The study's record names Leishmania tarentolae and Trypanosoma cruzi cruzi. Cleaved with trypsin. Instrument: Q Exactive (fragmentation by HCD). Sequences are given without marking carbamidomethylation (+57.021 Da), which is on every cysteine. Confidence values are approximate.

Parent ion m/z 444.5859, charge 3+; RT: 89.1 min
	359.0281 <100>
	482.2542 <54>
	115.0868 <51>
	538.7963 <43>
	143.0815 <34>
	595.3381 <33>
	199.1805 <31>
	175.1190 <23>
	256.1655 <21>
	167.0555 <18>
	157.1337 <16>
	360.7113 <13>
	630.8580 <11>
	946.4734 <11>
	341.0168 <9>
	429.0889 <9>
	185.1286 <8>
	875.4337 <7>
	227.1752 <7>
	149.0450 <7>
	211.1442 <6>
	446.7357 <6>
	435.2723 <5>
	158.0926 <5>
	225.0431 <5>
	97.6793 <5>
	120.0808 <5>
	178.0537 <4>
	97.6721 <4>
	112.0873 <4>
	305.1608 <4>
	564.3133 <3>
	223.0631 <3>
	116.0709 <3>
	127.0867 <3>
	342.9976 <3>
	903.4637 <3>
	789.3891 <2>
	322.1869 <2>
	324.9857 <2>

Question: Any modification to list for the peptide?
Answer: Modifications to report: none.

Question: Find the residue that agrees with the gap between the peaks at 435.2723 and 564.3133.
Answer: A gap of 129.0410 fits glutamate (E), residue mass 129.0426.

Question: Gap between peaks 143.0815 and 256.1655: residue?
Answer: The difference is 113.0840, which corresponds to leucine or isoleucine (L/I), residue mass 113.0841.

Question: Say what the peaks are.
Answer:
175.1190 y(1)
322.1869 y(2)
435.2723 y(3)
564.3133 y(4)
360.7113 y(5) 2+
446.7357 y(7) 2+
482.2542 y(8) 2+
538.7963 y(9) 2+
595.3381 y(10) 2+
630.8580 y(11) 2+
143.0815 b(2)
256.1655 b(3)
158.0926 y(1)-NH3
305.1608 y(2)-NH3
875.4337 y(7)-NH3
946.4734 y(8)-NH3
115.0868 a(2)
157.1337 internal AL-CO
185.1286 internal AL
199.1805 internal LI-CO
227.1752 internal LI
112.0873 imm R-NH3
120.0808 imm F

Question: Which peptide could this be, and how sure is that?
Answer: AALIAGDRELFR (prob. 99%)

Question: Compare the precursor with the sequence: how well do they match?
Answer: Theoretical m/z 444.5859; mass error +0.1 ppm.

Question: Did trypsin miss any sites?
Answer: Count: 1. Location: after R8.

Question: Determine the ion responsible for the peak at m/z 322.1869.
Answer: Ion: y(2). m/z: 322.1869. Corresponds to the last 2 residues (FR), charge 1+.